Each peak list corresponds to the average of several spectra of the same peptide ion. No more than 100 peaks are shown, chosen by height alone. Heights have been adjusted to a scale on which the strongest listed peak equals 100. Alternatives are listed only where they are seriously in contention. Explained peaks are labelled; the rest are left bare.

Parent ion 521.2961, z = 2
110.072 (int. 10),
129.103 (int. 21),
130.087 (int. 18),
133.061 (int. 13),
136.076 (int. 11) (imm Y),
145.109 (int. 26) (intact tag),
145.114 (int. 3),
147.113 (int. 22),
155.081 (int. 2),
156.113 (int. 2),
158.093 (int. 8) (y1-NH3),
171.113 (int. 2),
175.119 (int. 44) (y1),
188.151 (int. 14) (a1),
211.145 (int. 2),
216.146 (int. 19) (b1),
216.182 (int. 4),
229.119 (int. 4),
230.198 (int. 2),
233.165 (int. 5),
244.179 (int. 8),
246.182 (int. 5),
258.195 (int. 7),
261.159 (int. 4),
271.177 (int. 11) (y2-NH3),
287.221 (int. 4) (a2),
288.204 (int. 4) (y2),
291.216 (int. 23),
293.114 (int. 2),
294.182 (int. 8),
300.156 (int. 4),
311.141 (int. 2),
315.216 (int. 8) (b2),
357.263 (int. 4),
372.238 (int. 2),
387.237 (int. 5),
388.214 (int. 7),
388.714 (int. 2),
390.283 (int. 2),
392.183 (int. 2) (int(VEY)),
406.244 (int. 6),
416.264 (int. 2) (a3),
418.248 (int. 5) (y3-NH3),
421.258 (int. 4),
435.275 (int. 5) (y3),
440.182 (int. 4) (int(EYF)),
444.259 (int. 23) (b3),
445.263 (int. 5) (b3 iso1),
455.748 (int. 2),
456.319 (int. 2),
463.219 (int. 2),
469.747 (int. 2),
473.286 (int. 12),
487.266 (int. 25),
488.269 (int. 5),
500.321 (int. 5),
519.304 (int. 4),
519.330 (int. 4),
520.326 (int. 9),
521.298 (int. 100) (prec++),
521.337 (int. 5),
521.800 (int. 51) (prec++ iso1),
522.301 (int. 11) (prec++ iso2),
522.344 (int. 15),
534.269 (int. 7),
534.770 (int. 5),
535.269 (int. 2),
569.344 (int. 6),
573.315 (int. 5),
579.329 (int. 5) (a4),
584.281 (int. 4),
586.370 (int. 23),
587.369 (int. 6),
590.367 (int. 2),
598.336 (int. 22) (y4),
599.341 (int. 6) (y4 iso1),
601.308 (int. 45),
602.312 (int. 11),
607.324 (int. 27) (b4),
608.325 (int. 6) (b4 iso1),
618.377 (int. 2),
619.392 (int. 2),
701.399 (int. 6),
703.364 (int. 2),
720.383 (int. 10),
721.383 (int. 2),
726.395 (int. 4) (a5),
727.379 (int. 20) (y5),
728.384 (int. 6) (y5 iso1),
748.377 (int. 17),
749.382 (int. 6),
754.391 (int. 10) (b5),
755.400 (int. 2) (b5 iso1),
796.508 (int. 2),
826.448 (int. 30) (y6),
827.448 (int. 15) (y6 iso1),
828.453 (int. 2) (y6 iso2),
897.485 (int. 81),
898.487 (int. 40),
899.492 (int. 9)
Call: (+144.10)-AVEYFIR, 99%
PTMs: an iTRAQ 4-plex tag on the N-terminus
Chemical formula: C47[13C]3H76N11[15N]O12
Bonds covered: 6 of 6
Residues whose order the peaks leave open: none

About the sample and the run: This one is from Plasmodium falciparum. Ion dissociation was performed by HCD.